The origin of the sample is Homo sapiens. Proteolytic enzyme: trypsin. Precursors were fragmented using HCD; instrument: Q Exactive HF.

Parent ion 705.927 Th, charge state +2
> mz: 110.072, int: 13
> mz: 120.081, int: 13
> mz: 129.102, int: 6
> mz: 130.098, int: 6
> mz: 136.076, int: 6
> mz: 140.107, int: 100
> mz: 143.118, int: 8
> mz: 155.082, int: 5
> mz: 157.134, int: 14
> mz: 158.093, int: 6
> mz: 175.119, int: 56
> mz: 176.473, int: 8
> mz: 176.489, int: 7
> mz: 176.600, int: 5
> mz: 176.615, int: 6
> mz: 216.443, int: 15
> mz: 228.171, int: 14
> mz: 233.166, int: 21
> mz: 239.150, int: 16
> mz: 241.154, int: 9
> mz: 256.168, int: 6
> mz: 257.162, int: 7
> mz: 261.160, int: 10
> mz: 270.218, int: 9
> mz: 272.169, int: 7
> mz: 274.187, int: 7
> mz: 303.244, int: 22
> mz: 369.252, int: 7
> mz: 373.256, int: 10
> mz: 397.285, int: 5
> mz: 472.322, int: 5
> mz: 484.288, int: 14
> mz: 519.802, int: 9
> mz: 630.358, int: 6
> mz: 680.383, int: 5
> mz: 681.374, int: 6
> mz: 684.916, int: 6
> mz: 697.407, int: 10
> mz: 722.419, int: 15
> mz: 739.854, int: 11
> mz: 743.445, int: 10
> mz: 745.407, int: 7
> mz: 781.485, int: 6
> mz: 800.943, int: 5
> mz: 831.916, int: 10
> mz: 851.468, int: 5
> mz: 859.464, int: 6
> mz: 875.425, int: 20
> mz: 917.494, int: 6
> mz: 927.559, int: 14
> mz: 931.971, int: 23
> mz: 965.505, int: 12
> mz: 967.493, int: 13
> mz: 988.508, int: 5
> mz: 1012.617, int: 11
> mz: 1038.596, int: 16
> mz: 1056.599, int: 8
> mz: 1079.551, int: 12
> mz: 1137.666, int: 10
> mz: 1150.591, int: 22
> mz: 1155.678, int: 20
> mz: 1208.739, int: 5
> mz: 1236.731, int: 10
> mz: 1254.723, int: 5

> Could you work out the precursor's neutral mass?
(m/z − 1.00728) × 2 = 1409.839 Da.

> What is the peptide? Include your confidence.
VRVEK(prop)LQEVVR (confidence 90%)

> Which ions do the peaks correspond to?
175.12 y_1, 1155.68 y_9, 1038.60 b_8, 239.15 b_2-NH3, 484.29 b_4, 927.56 y_7, 697.41 prec-NH3 2+, 743.45 y_6, 1236.73 b_10, 373.26 y_3, 1137.67 b_9, 519.80 b_8 2+, 1056.60 y_8, 257.16 y_2-NH3, 274.19 y_2, 158.09 y_1-NH3, 630.36 y_5, 781.49 b_6, 1208.74 a_10

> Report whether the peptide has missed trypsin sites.
Missed after R2; count 1.

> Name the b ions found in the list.
b4, b6, b8, b9 and b10.

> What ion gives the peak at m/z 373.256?
mz=373.256; ion=y_3; description=the last 3 residues (VVR), charge 1+